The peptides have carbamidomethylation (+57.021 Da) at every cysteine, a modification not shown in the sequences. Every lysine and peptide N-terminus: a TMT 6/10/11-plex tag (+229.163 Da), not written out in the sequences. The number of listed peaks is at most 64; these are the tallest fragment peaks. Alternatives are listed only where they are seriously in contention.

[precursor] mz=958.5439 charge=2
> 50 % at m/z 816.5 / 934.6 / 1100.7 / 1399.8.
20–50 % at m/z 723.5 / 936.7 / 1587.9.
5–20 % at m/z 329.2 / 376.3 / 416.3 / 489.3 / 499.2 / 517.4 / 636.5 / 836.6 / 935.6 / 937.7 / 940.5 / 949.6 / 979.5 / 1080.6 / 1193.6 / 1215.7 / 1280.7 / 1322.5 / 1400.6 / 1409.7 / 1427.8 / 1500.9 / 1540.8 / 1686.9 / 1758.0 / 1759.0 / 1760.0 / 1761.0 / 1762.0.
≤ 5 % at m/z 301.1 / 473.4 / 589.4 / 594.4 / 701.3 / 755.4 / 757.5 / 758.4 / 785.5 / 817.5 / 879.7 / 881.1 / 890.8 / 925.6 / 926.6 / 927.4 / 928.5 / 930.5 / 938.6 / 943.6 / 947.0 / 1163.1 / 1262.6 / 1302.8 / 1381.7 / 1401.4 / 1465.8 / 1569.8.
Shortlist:
1. VSTPSDYTLSFLK - 99%
PTMs: only the fixed ones
Elemental formula: C83[13C]8H144N16[15N]2O26
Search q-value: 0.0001
Protein: Menin (MEN1, O00255)
Observed mass: 1915.073 Da
Residues whose order the peaks leave open: none
What each peak is: 301.1 (a1), 329.2 (b1), 376.3 (y1), 416.3 (b2), 489.3 (a3 or y2), 499.2 (b3-18), 517.4 (b3), 636.5 (y3), 723.5 (y4), 785.5 (y12-18(2+)), 816.5 (b6), 817.5 (b6 isotope), 836.6 (y5), 937.7 (y6), 938.6 (y6 isotope), 949.6 (precursor-18(2+)), 979.5 (b7), 1080.6 (b8), 1100.7 (y7), 1193.6 (b9), 1215.7 (y8), 1262.6 (b10-18), 1280.7 (b10), 1302.8 (y9), 1381.7 (y10-18), 1399.8 (y10), 1400.6 (y10 isotope), 1409.7 (b11-18), 1427.8 (b11), 1500.9 (y11), 1540.8 (b12), 1569.8 (y12-18), 1587.9 (y12)

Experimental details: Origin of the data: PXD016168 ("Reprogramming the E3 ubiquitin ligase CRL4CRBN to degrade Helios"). The sample under study is from Homo sapiens. Recorded for this sample: run type: fraction series; strain: Jurkat; material: cells; health: T-cell acute lymphoblastic leukemia cell line; time: 4 hours; tmt channels: vehicle (DMSO) x3, ALV1 1 µM, ALV2 1 µM; fraction: 10. Digest: trypsin. The peptide ions were fragmented by CID; the mass spectrometer was Orbitrap Fusion Lumos. Fragment masses are of low resolution, good to about 0.5 m/z.